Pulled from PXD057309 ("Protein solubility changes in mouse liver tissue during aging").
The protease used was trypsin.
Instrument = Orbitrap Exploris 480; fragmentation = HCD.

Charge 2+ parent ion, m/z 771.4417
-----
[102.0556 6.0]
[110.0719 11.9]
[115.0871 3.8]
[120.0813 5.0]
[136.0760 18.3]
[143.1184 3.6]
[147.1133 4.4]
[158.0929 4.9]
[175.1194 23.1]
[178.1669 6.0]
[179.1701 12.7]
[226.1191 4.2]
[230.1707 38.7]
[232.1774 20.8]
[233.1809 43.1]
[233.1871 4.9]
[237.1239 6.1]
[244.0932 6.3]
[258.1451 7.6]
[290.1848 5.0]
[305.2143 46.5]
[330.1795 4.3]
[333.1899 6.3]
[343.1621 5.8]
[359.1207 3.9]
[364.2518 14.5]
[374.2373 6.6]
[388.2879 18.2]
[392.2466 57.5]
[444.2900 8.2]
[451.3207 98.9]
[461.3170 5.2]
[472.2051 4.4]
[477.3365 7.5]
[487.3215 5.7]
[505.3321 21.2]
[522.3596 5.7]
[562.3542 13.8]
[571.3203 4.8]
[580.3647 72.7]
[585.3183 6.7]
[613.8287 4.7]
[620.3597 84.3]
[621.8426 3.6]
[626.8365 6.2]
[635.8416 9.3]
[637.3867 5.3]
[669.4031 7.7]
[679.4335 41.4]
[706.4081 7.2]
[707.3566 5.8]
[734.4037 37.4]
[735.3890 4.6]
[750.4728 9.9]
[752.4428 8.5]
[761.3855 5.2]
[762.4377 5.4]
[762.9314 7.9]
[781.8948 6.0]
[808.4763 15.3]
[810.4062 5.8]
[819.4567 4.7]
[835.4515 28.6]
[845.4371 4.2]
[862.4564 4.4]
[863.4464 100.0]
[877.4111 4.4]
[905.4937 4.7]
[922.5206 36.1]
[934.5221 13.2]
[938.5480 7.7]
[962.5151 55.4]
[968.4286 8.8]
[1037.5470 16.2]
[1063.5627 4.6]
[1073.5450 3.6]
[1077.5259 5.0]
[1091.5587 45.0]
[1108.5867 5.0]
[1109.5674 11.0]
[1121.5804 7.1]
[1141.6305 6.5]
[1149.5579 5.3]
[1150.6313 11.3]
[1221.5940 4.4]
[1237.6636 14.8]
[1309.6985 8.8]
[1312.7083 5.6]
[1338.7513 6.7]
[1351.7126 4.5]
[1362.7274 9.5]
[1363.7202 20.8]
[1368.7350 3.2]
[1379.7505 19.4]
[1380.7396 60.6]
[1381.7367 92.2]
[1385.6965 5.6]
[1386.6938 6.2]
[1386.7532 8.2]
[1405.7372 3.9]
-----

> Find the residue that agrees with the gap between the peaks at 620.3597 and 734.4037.
The step is 114.0440; asparagine (N) has residue mass 114.0429 and matches it.

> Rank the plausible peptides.
1. [+304.2071]-SLDNEVEK[+304.2071], probability 0.99

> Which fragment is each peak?
102.0556 immonium E, 244.0932 internal NE, 305.2143 tag ion, 343.1621 internal LDN, 359.1207 internal DNE, 364.2518 a1+, 392.2466 b1+, 451.3207 y1+, 472.2051 internal LDNE, 477.3365 a2+, 487.3215 b2-H2O+, 505.3321 b2+, 562.3542 y2-H2O+, 580.3647 y2+, 620.3597 b3+, 679.4335 y3+, 706.4081 a4+, 734.4037 b4+, 762.4377 precursor-H2O++, 762.9314 precursor-NH3++, 808.4763 y4+, 835.4515 a5+, 845.4371 b5-H2O+, 863.4464 b5+, 905.4937 y5-NH3+, 922.5206 y5+, 934.5221 a6+, 962.5151 b6+, 1037.5470 y6+, 1063.5627 a7+, 1073.5450 b7-H2O+, 1091.5587 b7+, 1150.6313 y7+

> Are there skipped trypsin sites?
Count: 0.